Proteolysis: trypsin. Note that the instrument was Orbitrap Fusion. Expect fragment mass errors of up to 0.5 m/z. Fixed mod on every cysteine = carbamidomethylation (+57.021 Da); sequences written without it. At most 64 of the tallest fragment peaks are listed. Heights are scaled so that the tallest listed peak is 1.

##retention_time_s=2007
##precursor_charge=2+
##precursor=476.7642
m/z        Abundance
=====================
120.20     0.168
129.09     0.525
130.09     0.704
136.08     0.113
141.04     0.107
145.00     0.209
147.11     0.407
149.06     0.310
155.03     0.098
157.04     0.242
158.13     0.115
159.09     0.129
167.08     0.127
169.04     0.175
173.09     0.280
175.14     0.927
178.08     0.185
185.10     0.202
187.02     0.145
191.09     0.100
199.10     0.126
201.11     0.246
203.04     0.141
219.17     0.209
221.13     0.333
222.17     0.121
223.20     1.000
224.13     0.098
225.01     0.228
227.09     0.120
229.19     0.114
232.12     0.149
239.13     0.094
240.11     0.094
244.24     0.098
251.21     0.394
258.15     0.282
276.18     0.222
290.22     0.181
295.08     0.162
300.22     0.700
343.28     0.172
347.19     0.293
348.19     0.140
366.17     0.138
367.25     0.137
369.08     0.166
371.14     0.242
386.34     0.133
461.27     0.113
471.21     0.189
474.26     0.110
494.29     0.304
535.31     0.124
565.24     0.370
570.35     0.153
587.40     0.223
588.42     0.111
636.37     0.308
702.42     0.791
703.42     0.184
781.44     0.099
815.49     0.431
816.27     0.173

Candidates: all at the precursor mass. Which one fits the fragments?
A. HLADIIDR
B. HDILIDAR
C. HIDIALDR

Best fit: C
Matched b and y ion counts: 6 for A, 6 for B and 9 for C.

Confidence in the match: 0.99
Ions assigned: 175.14 (y1) | 223.20 (a2) | 251.21 (b2) | 290.22 (y2) | 366.17 (b3) | 461.27 (b4-H2O) | 474.26 (y4) | 570.35 (y5-NH3) | 587.40 (y5) | 588.42 (y5 M+1) | 702.42 (y6) | 703.42 (y6 M+1) | 815.49 (y7)